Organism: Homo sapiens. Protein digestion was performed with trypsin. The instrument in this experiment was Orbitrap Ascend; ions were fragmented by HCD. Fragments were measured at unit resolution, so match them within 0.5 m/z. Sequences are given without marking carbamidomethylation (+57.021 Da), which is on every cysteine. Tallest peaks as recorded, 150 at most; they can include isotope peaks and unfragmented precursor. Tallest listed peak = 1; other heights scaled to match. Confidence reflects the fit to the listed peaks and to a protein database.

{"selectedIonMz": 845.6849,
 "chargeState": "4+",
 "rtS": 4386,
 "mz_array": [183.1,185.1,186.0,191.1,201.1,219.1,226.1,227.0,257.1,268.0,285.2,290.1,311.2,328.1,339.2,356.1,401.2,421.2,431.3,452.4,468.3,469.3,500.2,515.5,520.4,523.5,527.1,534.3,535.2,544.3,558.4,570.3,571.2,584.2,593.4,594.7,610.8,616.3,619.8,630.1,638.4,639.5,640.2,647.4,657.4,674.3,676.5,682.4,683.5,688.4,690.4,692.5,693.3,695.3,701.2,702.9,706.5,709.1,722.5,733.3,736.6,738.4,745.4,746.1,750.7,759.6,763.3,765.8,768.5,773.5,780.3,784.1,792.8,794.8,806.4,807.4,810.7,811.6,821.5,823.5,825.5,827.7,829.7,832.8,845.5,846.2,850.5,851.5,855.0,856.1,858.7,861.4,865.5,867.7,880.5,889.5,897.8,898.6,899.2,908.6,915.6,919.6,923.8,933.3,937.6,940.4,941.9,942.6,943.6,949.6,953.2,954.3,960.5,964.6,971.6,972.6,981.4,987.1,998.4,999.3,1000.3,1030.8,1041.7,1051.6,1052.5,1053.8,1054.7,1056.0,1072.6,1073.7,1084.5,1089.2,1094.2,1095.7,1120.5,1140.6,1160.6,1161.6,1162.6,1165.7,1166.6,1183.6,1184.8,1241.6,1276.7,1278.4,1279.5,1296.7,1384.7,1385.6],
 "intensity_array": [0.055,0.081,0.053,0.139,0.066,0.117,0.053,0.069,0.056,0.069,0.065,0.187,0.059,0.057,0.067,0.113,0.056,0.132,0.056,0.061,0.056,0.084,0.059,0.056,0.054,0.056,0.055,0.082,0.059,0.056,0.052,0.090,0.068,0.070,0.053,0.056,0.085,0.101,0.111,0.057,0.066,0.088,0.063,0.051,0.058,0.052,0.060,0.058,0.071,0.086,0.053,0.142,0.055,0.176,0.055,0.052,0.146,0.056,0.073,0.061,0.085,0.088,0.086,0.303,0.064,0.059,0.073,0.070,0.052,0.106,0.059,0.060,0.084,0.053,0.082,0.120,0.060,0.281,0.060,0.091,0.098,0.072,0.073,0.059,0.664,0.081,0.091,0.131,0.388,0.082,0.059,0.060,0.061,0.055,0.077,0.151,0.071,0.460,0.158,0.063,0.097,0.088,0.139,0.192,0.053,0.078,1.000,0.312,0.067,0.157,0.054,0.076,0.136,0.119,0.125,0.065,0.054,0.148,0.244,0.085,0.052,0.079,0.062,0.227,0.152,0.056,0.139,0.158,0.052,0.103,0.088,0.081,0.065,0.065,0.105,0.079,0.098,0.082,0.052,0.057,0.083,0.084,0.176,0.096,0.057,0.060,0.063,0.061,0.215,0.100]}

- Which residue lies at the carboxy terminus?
  Arginine, i.e. R.

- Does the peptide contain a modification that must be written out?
  Yes. Modification(s): a heavy SILAC label on K8, a heavy SILAC label on R25 and a heavy SILAC label on R31.

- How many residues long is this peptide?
  Residues: 31.

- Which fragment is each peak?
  {"185.1": "y(1) +R(+10.01)", "692.5": "y(6)", "858.7": "y(7) +R(+10.01)", "746.1": "y(14)^2", "811.6": "y(15)^2 +M", "855.0": "y(16)^2 +S", "941.9": "y(18)^2 +SS", "1056.0": "y(20)^2 +DI", "1120.5": "y(21)^2 +E", "1054.7": "y(29)^3", "219.1": "b(2) +AF", "290.1": "b(3) +A", "421.2": "b(4) +M", "534.3": "b(5) +I", "647.4": "b(6) +I", "1140.6": "b(10)", "1384.7": "b(12) +ED", "201.1": "b(2)-H2O", "191.1": "a(2)", "898.6": "b(8) or y(17)^2", "1241.6": "y(23)^2 or a(11)", "1385.6": "b(12) isotope"}

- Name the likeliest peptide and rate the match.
    AFAMIIDK(+8.01)LEEDISSSMTNSTAASR(+10.01)PPVTLR(+10.01) | 0.99

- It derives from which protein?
  Poly(rC)-binding protein 2 (PCBP2, Q15366), residues 71 to 101.